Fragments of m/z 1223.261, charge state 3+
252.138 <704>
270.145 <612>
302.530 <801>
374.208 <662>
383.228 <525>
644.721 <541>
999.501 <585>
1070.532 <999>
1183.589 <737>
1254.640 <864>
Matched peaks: y8 at 999.501, y9 +A at 1070.532, y10 +L at 1183.589, y11 +A at 1254.640, b3 +ATP at 270.145, b4 +I at 383.228, b3-H2O at 252.138, int(PIY) at 374.208
Matches:
  ATPIYQTTSYVFDSADHAANLFALAEFGNIYTR | 0.60
  other | 0.40

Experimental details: The biological source of the sample is Microbacterium sp. The sample: strain: HG3. Enzyme used for proteolysis: trypsin. The instrument in this experiment was Q Exactive HF.